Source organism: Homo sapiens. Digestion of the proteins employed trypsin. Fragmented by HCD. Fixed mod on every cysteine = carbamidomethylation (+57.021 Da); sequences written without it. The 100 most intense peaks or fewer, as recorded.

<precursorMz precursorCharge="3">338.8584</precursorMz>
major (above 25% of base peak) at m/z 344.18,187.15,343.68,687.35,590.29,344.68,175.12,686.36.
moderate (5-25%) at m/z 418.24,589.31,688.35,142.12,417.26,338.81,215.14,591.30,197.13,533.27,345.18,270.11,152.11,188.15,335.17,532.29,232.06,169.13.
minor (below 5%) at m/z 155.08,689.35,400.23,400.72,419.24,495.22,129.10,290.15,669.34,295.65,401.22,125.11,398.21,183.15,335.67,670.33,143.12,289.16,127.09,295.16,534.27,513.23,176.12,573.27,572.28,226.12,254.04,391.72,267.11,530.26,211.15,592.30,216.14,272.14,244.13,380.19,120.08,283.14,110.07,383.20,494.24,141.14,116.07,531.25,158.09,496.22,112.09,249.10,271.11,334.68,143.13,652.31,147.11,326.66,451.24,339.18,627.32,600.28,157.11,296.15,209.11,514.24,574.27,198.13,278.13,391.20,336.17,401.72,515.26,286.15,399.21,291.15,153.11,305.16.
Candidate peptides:
1. LTLPGDKN[+0.9840]R (99%)
Theoretical neutral mass: 1013.5506 Da | Share of listed intensity explained: 69% | Backbone bonds with an ion: 8 of 8 | Protein: Zinc finger C3H1 domain-containing protein (ZFC3H1, O60293) | Taxon: Homo sapiens | Neutral mass: 1013.553 Da
Peak assignments:
344.18,y6^2
187.15,a2
687.35,y6
590.29,y5
344.68,y6^2 isotope
175.12,y1
418.24,y3
688.35,y6 isotope
215.14,b2
591.30,y5 isotope
197.13,b2-18
533.27,y4
345.18,y6^2 2nd isotope
270.11,int PGD
188.15,a2 isotope
335.17,y6-18^2
155.08,int PG
689.35,y6 2nd isotope
400.72,y7^2
419.24,y3 isotope
290.15,y2
669.34,y6-18
295.65,y5^2
401.22,y7^2 isotope
398.21,int PGDK
183.15,int LP-28
335.67,y6-17^2
670.33,y6-17
127.09,int PG-28
534.27,y4 isotope
513.23,int PGDKN[+0.9840]
176.12,y1 isotope
573.27,y5-17
572.28,y5-18
391.72,y7-18^2
211.15,int LP
592.30,y5 2nd isotope
216.14,b2 isotope
272.14,y2-18
244.13,int DK
158.09,y1-17
112.09,imm. R-17
271.11,int PGD isotope
451.24,y8^2
157.11,y1-18
296.15,y5^2 isotope
514.24,int PGDKN[+0.9840] isotope
574.27,y5-17 isotope
336.17,y6-17^2 isotope
401.72,y7^2 2nd isotope
515.26,y4-18
399.21,int PGDK isotope
291.15,y2 isotope